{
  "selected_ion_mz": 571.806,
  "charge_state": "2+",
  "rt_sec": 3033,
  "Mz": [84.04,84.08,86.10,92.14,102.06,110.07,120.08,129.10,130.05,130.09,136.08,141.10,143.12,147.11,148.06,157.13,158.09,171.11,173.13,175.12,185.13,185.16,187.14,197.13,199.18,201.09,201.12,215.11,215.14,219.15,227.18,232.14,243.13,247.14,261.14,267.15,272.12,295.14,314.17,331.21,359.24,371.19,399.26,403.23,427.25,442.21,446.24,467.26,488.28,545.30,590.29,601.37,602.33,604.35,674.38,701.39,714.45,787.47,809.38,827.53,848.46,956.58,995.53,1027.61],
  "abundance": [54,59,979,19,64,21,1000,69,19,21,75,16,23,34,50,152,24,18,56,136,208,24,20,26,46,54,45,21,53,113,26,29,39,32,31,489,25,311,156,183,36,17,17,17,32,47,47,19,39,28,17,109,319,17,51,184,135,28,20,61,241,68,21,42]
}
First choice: FFFVGVDVGR
Confidence in the match: 99%
Alternative assignments: n/a
Molecular formula: C56H79N13O13 | Calculated monoisotopic mass: 1141.5920 Da | Matched intensity: 53% | Bonds covered: 9 of 9 | Organism: Acetivibrio thermocellus | Stretches of unproven order: none
Peaks accounted for: immonium F (120.08); a2 (267.15); y6 (602.33); b2 (295.14); y8 (848.46); y7 (701.39); y3 (331.21); internal VDV (314.17); y1 (175.12); internal FV-CO (219.15); b3 (442.21); y4 (446.24); internal FV (247.14); y2 (232.14); y5 (545.30); internal GVD (272.12); y1-NH3 (158.09); y2-NH3 (215.11); y9 (995.53); internal VGVD (371.19)

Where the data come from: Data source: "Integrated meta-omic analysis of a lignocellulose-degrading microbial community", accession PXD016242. Sample details: organism: SEM1b microbial consortium (Ruminiclostridium thermocellum, Coprothermobacter proteolyticus, Methanothermobacter thermautotrophicus and others); material: cells from culture; medium: spruce cellulose medium; time: 23 h. The digesting enzyme was trypsin. Instrument used: Q Exactive. Fragmentation used: HCD.